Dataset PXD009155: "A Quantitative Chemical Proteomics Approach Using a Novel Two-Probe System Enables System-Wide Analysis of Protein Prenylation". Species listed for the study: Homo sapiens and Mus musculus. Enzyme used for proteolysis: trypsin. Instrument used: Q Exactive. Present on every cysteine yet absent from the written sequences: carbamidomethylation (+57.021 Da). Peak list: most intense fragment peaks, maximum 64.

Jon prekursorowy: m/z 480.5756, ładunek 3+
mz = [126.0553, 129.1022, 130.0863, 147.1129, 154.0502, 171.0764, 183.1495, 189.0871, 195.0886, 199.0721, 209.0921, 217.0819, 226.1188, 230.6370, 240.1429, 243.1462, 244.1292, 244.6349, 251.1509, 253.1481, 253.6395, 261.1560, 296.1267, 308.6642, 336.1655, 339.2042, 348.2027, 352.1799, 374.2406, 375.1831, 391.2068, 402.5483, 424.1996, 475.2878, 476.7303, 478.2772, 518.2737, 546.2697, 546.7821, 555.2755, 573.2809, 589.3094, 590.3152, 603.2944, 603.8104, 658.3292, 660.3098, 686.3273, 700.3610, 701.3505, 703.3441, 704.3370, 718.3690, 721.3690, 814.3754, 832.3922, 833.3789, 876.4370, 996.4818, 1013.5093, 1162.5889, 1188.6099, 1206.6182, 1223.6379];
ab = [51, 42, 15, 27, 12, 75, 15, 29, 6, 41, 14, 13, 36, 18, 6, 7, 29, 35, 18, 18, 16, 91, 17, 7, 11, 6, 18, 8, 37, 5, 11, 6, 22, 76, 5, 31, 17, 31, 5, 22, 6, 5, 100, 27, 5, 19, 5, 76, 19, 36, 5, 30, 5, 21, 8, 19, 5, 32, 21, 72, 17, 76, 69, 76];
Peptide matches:
1. ESPLHGTQN(deam)TINK, probability 0.99
Modified residues: deamidation on N9
Formula: C60H98N18O23
Calculated mass: 1438.7052 Da
Precursor mass error: -0.2 ppm
Explained intensity: 60%
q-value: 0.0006
Species: Gallus gallus
Neutral mass: 1438.705 Da
Identified fragments: y1-H2O at 129.10; y1-NH3 at 130.09; y1 at 147.11; a2 at 189.09; internal HG at 195.09; b2-H2O at 199.07; b2 at 217.08; y2-H2O at 243.15; y2-NH3 at 244.13; internal LH at 251.15; y2 at 261.16; b3-H2O at 296.13; internal PLH at 348.20; y3 at 374.24; y4 at 475.29; b5-H2O at 546.27; y5 at 590.32; b6-H2O at 603.29; y11-NH3 2+ at 603.81; y6-H2O at 700.36; y6-NH3 at 701.35; b7-H2O at 704.34; y6 at 718.37; b8-H2O at 832.39; b8-NH3 at 833.38; y8 at 876.44; y9-NH3 at 996.48; y9 at 1013.51; y11-NH3 at 1206.62; y11 at 1223.64